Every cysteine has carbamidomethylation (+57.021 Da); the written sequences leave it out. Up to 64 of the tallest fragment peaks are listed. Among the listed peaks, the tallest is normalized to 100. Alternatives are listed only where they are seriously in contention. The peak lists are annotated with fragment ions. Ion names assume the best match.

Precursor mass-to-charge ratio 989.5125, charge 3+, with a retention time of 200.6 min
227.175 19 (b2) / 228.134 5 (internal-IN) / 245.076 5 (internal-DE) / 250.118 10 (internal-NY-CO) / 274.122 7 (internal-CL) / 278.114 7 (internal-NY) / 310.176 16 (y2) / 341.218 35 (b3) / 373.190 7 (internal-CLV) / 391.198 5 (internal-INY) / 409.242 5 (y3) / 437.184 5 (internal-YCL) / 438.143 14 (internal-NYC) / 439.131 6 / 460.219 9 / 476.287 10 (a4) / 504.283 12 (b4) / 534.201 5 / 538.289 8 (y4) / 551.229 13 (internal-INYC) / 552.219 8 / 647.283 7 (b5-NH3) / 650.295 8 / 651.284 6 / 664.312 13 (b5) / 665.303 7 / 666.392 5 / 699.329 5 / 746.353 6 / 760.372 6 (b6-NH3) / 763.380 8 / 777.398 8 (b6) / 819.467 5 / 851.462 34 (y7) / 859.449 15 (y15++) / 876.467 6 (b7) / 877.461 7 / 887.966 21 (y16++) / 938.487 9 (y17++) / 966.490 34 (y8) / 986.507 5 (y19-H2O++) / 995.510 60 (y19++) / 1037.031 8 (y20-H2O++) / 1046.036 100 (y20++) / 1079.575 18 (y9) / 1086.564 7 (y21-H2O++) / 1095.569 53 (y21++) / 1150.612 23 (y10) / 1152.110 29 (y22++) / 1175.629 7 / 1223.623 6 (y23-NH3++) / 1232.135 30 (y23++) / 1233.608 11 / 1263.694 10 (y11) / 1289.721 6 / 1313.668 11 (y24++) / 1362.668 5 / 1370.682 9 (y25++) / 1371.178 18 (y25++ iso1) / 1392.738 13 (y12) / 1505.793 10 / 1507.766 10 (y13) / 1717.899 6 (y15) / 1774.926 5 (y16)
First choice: LINYCLVTGGTGPLDELAIN[Deamidated]GQKEVYK (0.99)
Matched intensity: 86% | Cleavages seen: 20 of 26 | Neutral mass: 2965.516 Da

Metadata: Experimental condition: organism: Synechococcus; treatment: cyanophage infection. Peptides were produced with trypsin as the protease. For these measurements the instrument was Q Exactive and fragmentation was done by HCD.